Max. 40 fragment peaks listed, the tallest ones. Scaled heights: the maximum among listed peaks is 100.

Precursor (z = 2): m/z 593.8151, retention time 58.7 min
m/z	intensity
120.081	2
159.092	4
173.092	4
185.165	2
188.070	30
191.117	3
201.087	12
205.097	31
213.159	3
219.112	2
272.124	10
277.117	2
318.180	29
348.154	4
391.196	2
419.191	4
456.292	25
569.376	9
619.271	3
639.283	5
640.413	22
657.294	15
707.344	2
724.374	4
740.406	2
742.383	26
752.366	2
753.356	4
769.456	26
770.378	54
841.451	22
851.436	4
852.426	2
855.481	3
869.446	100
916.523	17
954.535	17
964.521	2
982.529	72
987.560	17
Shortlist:
  EERQNIVLW (confidence 0.99)
PTMs: none | Calculated monoisotopic mass: 1185.6142 Da | Error: +1.2 ppm | Matched intensity: 66% | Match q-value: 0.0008 | Species: Homo sapiens | Precursor neutral mass: 1185.616 Da | Stretches of unproven order: E1-N5
Peak annotations:
| m/z | ion |
|---|---|
| 159.092 | imm W |
| 185.165 | int. IV-CO |
| 205.097 | y1 |
| 213.159 | int. IV |
| 318.180 | y2 |
| 639.283 | b5-H2O |
| 657.294 | b5 |
| 742.383 | a6 |
| 752.366 | b6-H2O |
| 753.356 | b6-NH3 |
| 770.378 | b6 |
| 841.451 | a7 |
| 851.436 | b7-H2O |
| 852.426 | b7-NH3 |
| 869.446 | b7 |
| 954.535 | a8 |
| 964.521 | b8-H2O |
| 982.529 | b8 |
Another precursor seems to contribute: AEAFEAIPRAL [z=2] - b2 201.087, b3 272.124, b4 419.191, y4 456.292, y5 569.376, b6 619.271, y6 640.413, y7 769.456, y8 916.523, y9 987.560

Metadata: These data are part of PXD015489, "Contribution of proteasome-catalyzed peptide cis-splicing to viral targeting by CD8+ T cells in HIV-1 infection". The sample analysed here came from Homo sapiens. Sample details: strain: C8166; material: T cell line cells; treatment: HIV-1 IIIB infection; extract: HLA class I-bound peptides (W6/32 immunoprecipitation). Digestion enzyme: none used. Mass spectrometer: Orbitrap Fusion Lumos.